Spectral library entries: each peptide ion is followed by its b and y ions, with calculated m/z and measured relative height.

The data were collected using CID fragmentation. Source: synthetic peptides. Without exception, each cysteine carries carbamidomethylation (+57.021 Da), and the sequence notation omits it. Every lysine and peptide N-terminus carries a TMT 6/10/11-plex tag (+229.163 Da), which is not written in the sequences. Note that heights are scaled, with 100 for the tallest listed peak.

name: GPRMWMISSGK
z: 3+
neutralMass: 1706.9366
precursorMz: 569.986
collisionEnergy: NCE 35
peak_mz: [217.152,270.676,287.192,336.197,376.276,429.236,433.297,494.757,519.286,520.329,540.346,551.299,594.815,607.361,638.331,662.857,666.841,671.386,711.383,720.445,851.486,857.465,988.506,1037.565,1101.590,1168.606,1188.622,1332.675]
height: [1,8,3,2,10,15,32,48,6,45,2,46,22,100,12,1,8,1,8,29,8,5,12,3,5,3,2,1]
ann: ["y2 2+","b3 2+","b1","b4 2+","y1","b5 2+","y2","b6 2+","y7 2+","y3","b3","b7 2+","b8 2+","y4","b9 2+","y9 2+","b10 2+","b4","y10 2+","y5","y6","b5","b6","y7","b7","y8","b8","b10"]

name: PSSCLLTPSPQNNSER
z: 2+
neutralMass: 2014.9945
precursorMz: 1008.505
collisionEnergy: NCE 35
peak_mz: [391.194,414.255,501.287,505.237,619.279,661.318,747.338,774.402,801.881,844.391,845.397,887.486,931.423,988.534,1028.476,1085.586,1129.523,1172.618,1242.607,1355.691,1397.730,1511.773,1515.722,1602.754,1625.815,1689.786,1841.890]
height: [1,4,6,5,4,26,5,44,3,23,6,81,11,70,100,11,57,19,27,12,2,4,7,7,2,3,11]
ann: ["y3","b2","b3","y4","y5","b4","y6","b5","y14 2+","y7","y15 2+","b6","y8","b7","y9","b8","y10","b9","y11","y12","b11","b12","y13","y14","b13","y15","b15"]

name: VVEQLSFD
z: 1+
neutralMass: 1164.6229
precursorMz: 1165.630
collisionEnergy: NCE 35
peak_mz: [329.239,428.307,557.350,685.408,798.492,885.524,1032.593]
height: [4,17,44,98,100,77,29]
ann: ["b1","b2","b3","b4","b5","b6","b7"]

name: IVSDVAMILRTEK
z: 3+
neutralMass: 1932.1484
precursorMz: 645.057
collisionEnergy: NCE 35
peak_mz: [343.254,376.276,442.323,494.821,505.318,529.355,560.341,595.860,606.366,664.402,702.908,714.926,743.450,746.424,762.467,779.447,795.958,814.487,875.551,945.528,988.635,1058.612,1119.676,1171.696,1190.713]
height: [29,44,15,10,10,12,10,8,46,19,6,4,12,38,4,33,100,35,6,23,2,6,2,2,2]
ann: ["b1","y1","b2","y6 2+","y2","b3","y7 2+","y8 2+","y3","b10 2+","y10 2+","b11 2+","b5","y11 2+","y4","b12 2+","y12 2+","b6","y5","b7","y6","b8","y7","b9","y8"]

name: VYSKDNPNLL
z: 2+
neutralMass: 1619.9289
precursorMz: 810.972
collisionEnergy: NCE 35
peak_mz: [329.239,456.282,492.302,526.313,565.324,570.325,579.334,583.335,631.861,646.856,685.352,688.882,745.424,936.592,1042.609,1051.619,1129.641,1165.662,1292.705]
height: [11,6,7,100,1,9,3,48,11,10,1,100,75,3,3,42,8,19,16]
ann: ["b1","y4","b2","b5 2+","y8 2+","y5","b3","b6 2+","b7 2+","y9 2+","y6","b8 2+","b9 2+","b4","y7","b5","y8","b6","y9"]

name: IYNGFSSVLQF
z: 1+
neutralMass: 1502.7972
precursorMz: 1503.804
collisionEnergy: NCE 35
peak_mz: [506.297,620.361,677.382,824.450,911.482,998.514,1097.583,1161.557,1210.667,1338.725]
height: [4,10,8,24,21,38,66,3,86,100]
ann: ["y4","b3","b4","b5","b6","b7","b8","y10","b9","b10"]

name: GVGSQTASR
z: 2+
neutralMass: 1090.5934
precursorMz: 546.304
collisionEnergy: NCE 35
peak_mz: [175.119,262.151,281.651,287.192,333.188,353.678,386.260,403.212,434.236,443.282,530.314,562.294,649.326,658.372,706.348,759.420,805.416,830.457,917.489]
height: [26,9,2,21,9,4,26,9,23,17,100,13,9,34,43,21,17,45,40]
ann: ["y1","y2","y5 2+","b1","y3","y7 2+","b2","y8 2+","y4","b3","b4","y5","y6","b5","y7","b6","y8","b7","b8"]

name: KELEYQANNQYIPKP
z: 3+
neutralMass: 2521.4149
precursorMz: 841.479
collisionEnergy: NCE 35
peak_mz: [358.739,415.281,473.328,479.802,487.797,544.819,561.334,570.381,587.428,601.840,625.363,637.359,660.882,683.465,701.388,716.471,717.903,774.925,782.920,829.555,846.529,847.441,903.983,920.486,958.597,968.504,974.587,977.028,1025.554,1088.630,1121.661,1202.673,1204.183,1249.719,1273.710,1320.756,1434.799,1548.842]
height: [2,1,7,7,1,2,5,79,5,1,24,1,16,23,3,4,21,43,17,9,3,2,3,81,7,28,6,100,1,4,5,4,1,5,2,3,2,1]
ann: ["b2 2+","b3 2+","y2","b4 2+","y6 2+","y7 2+","b5 2+","y3","b1","y8 2+","b6 2+","y9 2+","b7 2+","y4","y10 2+","b2","b8 2+","b9 2+","y11 2+","b3","y5","y12 2+","y13 2+","b11 2+","b4","y14 2+","y6","b12 2+","b13 2+","y7","b5","y8","b14 2+","b6","y9","b7","b8","b9"]